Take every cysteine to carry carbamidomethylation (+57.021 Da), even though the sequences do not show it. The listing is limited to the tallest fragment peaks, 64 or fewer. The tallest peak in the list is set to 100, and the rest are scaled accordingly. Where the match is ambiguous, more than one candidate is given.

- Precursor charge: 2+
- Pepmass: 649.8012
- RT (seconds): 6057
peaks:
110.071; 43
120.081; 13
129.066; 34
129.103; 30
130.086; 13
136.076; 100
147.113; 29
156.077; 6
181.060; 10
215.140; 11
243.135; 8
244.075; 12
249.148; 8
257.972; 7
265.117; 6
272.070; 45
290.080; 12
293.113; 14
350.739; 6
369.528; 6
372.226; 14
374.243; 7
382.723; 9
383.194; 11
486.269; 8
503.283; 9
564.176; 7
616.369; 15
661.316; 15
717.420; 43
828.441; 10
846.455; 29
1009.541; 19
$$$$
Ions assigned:
ion	m/z
y1 +K	147.113
y3 +NL	374.243
y4 +E	503.283
y5 +L	616.369
y6 +T	717.420
y7 +E	846.455
b2 +EC	290.080
y1-H2O	129.103
y1-NH3	130.086
y7-H2O	828.441
b2-H2O	272.070
b4-H2O	564.176
TL internal	215.140
LE internal	243.135
YE-CO internal	265.117
YE internal	293.113
immonium Y	136.076
First choice: ECYETLENLK (confidence 0.99)
Modified residues: only the fixed ones; Cleavages seen: 7 of 9; Measured neutral mass: 1297.588 Da; Residues the ladder does not order: E1-C2, N8-L9

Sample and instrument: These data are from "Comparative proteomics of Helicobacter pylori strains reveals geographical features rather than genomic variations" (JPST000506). Recorded for this sample: organism: Helicobacter pylori. Digest: trypsin.